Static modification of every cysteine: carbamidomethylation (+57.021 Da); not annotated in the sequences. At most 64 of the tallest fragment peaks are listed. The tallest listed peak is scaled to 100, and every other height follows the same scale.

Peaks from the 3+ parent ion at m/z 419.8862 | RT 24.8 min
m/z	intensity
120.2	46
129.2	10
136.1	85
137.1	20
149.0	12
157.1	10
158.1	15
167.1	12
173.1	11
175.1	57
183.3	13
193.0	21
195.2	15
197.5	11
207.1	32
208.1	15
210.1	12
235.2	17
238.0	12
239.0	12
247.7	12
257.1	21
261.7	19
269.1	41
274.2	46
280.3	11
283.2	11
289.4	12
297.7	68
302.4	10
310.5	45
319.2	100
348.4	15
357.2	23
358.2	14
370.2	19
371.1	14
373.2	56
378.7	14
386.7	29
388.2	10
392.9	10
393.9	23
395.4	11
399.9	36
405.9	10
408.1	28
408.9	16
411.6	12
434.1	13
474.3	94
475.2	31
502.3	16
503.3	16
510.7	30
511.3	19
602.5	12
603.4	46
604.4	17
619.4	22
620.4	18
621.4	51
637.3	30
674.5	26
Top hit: (carb)-GHRQDFTVVR (good, 85%)
Molecular formula: C53H84N20O16 | Theoretical neutral mass: 1256.6374 Da | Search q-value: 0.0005 | Organism: Methylorubrum extorquens | Measured neutral mass: 1256.637 Da | Order not shown by the fragments: G1-H2, R3-Q4
Peaks accounted for: immonium F 120.2, y1-H2O 157.1, y1-NH3 158.1, y1 175.1, b2 238.0, y2-NH3 257.1, b4++ 261.7, y2 274.2, b5++ 319.2, y3 373.2, b6++ 392.9, y4 474.3, y4 isotope 475.2, y8++ 510.7, y5 621.4, b5 637.3

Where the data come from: The sample under study is from Methylorubrum extorquens PA1. The sample: strain: PA1; material: bacterial cells. The protein sample was treated with trypsin for digestion. Data were collected with HCD fragmentation on Orbitrap Fusion. Low-resolution MS/MS; allow 0.5 m/z on fragment masses.